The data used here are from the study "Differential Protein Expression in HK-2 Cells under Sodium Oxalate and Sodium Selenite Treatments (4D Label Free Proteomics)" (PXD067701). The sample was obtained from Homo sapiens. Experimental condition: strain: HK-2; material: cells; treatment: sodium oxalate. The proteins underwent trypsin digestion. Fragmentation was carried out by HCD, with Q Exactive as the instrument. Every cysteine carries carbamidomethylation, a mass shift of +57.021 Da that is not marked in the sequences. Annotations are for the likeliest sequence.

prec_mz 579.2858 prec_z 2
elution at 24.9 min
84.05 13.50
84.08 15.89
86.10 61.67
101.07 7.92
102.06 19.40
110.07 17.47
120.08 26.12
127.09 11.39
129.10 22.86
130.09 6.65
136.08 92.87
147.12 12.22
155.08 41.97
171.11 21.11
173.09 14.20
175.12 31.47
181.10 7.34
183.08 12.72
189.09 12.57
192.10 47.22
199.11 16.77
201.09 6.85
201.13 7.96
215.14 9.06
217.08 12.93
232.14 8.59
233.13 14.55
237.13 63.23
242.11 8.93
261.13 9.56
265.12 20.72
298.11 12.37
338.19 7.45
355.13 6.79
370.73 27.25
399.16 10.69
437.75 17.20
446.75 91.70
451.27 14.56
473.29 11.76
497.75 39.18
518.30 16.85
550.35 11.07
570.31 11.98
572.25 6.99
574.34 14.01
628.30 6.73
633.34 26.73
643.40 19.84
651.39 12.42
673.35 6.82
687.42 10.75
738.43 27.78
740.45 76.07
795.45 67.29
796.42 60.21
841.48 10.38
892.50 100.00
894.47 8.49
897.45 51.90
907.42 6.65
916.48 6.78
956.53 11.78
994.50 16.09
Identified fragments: 136.08 (imm. Y), 86.10 (imm. L/I), 897.45 (y7), 497.75 (y8^2), 175.12 (y1), 633.34 (y5), 102.06 (imm. E), 518.30 (y4), 994.50 (y8), 233.13 (a2), 84.05 (imm. E-H2O), 261.13 (b2)
Ranked matches: {"YPTYDLTER": "60%", "none of these": "40%"}